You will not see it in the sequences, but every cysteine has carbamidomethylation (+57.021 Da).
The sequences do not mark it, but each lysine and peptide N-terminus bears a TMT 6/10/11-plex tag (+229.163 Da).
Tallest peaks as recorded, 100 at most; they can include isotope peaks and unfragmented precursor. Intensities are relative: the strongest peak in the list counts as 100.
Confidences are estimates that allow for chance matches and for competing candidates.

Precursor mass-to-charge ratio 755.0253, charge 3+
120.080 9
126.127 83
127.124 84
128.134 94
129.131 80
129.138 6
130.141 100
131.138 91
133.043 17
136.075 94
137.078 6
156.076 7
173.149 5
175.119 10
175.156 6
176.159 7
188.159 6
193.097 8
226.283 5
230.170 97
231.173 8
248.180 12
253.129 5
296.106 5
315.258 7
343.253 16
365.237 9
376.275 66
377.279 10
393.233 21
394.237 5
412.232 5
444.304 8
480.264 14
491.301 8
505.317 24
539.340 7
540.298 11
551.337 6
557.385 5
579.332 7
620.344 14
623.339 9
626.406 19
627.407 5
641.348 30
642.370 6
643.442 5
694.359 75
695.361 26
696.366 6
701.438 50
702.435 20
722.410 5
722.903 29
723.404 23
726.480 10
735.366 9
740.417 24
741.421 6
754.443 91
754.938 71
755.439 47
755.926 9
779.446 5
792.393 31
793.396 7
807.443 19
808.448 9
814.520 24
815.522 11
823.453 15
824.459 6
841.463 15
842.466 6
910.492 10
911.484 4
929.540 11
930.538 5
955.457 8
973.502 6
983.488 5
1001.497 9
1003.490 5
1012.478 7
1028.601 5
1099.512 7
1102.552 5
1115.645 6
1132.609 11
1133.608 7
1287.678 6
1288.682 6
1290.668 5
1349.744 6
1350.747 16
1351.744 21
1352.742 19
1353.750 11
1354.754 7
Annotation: 130.14 [reporter], 230.17 [tag ion], 128.13 [reporter], 136.08 [imm(Y)], 131.14 [reporter], 127.12 [reporter], 126.13 [reporter], 129.13 [reporter], 376.28 [y1+], 792.39 [y5+], 641.35 [b3+], 505.32 [y2+], 740.42 [b4+], 393.23 [b1+], 133.04 [imm(C(cam))], 841.46 [b5+], 823.45 [b5-H2O+], 620.34 [y3+], 540.30 [b2+], 377.28 [y1+ M+1], 1001.50 [b6+], 735.37 [y4+], 623.34 [b3-H2O+], 120.08 [imm(F)], 365.24 [a1+], 955.46 [y6+], 231.17 [tag ion M+1], 1012.48 [y7+], 793.40 [y5+ M+1], 1099.51 [y8+], 842.47 [b5+ M+1], 129.14 [reporter], 741.42 [b4+ M+1], 137.08 [imm(Y) M+1], 824.46 [b5-H2O+ M+1], 973.50 [a6+], 722.41 [b4-H2O+], 394.24 [b1+ M+1], 983.49 [b6-H2O+]
Possible identities:
1. YFTVTCYSGYGDDEK - confident
Error: -0.7 ppm
Source protein: DnaJ homolog subfamily C member 21 (DNAJC21, Q5F1R6)
Residues: 91-105
Species: Homo sapiens
Observed mass: 2262.054 Da

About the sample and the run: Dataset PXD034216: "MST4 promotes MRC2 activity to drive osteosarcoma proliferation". Species sampled: Homo sapiens. Sample conditions: strain: SaOS-2; material: osteosarcoma cells; tmt mix: MST4 overexpression and empty vector control, three replicates each. Protein cleavage by trypsin. Spectra were acquired by HCD fragmentation; the instrument was Orbitrap Fusion.